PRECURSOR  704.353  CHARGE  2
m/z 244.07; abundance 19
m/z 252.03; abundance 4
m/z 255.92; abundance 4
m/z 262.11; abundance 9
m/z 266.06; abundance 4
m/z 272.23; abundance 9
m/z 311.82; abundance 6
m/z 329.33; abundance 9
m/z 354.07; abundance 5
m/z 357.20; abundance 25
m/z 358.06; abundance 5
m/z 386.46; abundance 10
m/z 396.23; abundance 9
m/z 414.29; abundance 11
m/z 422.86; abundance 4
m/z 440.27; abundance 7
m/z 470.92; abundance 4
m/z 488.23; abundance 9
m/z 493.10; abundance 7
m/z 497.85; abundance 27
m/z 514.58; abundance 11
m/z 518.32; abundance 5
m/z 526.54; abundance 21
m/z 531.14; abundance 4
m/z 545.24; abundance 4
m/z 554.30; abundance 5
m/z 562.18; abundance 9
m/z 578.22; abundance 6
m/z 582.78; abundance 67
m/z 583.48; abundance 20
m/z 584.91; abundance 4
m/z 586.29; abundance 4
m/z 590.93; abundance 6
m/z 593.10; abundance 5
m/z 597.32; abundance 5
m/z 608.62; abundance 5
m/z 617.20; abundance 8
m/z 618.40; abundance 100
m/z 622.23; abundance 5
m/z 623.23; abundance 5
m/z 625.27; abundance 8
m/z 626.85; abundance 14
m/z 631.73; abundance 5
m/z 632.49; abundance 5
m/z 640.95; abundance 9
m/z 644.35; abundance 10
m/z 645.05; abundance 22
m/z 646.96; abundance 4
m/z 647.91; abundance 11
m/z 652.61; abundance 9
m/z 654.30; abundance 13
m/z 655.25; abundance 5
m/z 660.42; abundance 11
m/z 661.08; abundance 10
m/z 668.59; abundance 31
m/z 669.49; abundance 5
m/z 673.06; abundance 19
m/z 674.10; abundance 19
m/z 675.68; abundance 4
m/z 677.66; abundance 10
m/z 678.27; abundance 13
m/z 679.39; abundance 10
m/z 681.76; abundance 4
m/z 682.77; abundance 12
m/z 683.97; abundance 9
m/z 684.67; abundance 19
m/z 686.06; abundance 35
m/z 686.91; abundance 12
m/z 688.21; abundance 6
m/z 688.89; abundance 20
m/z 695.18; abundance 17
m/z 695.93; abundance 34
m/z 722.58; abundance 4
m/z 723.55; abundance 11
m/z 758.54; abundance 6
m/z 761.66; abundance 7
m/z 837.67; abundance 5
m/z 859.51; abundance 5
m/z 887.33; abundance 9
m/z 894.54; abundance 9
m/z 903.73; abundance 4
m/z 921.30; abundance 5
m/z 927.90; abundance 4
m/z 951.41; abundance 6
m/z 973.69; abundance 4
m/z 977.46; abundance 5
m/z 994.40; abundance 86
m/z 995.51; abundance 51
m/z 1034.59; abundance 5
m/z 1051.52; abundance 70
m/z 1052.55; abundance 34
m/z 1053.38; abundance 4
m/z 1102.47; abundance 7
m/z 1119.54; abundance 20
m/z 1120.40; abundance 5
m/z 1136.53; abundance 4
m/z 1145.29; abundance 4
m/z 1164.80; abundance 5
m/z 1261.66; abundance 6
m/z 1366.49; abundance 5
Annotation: y2 +PR at 272.23; y4 +PA at 440.27; y6 +GG at 554.30; y7 +N at 668.59; y10 +PDN at 994.40; y10++ at 497.85; y11 +G at 1051.52; y11++ at 526.54; y12++ +L at 582.78; y13++ +A at 618.40; y14++ +A at 654.30; b3 +TAA at 244.07; b4 +L at 357.20; b5 +G at 414.29; b13 at 1136.53; y10-NH3 at 977.46; b5-H2O at 396.23; b11-NH3 at 951.41; b13-NH3 at 1119.54; prec-H2O++ at 695.18; b4 iso1 at 358.06; y7 iso1 at 669.49; y10 iso1 at 995.51; y11 iso1 at 1052.55; b13-NH3 iso1 at 1120.40
Call: TAALGPDNNGGPAPR
Chance of being right: 0.99
Mods: none | Formula: C58H94N20O21 | Calculated monoisotopic mass: 1406.6902 Da | Bonds covered: 9 of 14 | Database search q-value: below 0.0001 | Protein: Protein YIF1 (YIF1A, A0A8C0SJU2) | Protein positions: 251-265 | Taxon: Canis lupus | Neutral mass: 1406.691 Da | Order taken from the database: P6-N8, P12-A13, P14-R15

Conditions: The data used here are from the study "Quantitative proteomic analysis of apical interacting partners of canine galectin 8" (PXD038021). The sample is from Canis lupus familiaris. Conditions of this sample: treatment: GST-galectin 8 pull-down; extract: apical biotinylation and two-step affinity purification. The enzyme used for digestion was trypsin. The instrument was LTQ Orbitrap Elite, and the fragmentation method was CID. Fragments were measured at unit resolution, so match them within 0.5 m/z.